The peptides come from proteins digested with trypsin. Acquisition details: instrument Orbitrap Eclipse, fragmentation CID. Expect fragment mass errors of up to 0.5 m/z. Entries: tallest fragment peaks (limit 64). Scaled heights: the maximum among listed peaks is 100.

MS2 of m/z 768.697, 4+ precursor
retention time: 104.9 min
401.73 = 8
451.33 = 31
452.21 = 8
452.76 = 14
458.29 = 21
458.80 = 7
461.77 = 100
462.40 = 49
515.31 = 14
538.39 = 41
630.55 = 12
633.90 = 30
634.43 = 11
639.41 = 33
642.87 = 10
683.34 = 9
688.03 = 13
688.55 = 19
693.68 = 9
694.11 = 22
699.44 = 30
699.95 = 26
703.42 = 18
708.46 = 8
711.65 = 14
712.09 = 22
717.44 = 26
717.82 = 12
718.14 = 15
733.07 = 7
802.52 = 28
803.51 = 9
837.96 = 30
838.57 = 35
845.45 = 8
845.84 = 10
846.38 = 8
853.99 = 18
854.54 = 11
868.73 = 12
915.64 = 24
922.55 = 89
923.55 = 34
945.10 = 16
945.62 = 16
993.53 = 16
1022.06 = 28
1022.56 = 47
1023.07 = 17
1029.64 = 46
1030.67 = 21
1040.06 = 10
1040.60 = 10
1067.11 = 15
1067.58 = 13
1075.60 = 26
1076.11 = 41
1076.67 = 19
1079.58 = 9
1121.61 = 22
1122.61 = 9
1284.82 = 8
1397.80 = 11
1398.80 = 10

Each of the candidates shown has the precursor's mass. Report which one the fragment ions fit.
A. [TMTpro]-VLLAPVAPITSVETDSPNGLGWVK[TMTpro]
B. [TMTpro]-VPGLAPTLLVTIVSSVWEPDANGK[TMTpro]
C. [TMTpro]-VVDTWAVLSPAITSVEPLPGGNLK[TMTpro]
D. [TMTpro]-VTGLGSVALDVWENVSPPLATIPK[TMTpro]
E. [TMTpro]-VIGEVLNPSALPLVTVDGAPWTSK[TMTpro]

Option E.

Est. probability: 99%
Peaks accounted for: b5^2 = 401.73; y1 = 451.33; y1+i = 452.21; y5^2 = 461.77; y2 = 538.39; y3 = 639.41; y10^2 = 683.34; b4 = 703.42; y11^2 = 733.07; b5 = 802.52; b5+i = 803.51; y13^2 = 837.96; b14^2 = 853.99; b6 = 915.64; y5 = 922.55; y5+i = 923.55; b16-H2O^2 = 945.10; y6 = 993.53; y17^2 = 1022.56; b7 = 1029.64; b7+i = 1030.67; b18^2 = 1040.06; b19^2 = 1076.11; y18^2 = 1079.58; b10 = 1284.82; b11 = 1397.80; b11+i = 1398.80